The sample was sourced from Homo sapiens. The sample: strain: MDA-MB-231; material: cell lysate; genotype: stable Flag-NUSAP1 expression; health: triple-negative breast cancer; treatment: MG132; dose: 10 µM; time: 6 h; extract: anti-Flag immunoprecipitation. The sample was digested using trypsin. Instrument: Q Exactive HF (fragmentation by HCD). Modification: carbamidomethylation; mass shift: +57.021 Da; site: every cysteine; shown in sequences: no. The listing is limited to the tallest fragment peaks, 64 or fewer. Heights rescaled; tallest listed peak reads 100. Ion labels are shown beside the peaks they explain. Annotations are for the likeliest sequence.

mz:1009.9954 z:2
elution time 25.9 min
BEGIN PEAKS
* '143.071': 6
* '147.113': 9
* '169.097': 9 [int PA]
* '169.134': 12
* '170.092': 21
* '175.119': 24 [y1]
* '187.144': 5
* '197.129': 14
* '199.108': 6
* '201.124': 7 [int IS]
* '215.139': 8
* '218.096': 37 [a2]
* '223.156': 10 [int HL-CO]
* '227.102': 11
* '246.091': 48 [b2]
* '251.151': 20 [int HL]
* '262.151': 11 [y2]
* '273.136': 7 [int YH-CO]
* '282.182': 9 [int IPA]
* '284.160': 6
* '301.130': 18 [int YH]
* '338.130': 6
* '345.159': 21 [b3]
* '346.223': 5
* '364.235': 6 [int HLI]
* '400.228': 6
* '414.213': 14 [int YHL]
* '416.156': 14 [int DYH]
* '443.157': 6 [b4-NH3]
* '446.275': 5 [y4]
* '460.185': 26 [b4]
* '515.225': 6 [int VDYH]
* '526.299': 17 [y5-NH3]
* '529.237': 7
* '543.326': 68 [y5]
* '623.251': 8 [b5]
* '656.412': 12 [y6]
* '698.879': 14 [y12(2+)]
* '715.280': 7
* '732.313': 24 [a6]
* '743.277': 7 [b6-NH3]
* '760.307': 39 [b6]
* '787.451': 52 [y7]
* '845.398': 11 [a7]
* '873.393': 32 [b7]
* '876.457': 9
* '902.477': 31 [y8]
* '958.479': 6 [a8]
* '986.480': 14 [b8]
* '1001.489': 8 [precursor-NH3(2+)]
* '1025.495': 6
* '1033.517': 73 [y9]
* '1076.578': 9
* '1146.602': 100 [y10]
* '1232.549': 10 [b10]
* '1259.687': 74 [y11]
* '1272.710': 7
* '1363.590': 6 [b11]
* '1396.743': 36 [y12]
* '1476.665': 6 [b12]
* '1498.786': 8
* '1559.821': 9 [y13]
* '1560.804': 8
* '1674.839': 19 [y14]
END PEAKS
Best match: NMVDYHLIMDMIPAISR 99%
Formula: C88H143N23O25S3 | Monoisotopic mass: 2017.9788 Da | Precursor mass error: -1.2 ppm | Bonds covered: 14 of 16 | Protein: RNA cytidine acetyltransferase (NAT10, Q9H0A0) | Residues: 831-847 | Taxon: Homo sapiens | Neutral mass: 2017.976 Da | Residues the ladder does not order: N1-M2, A14-I15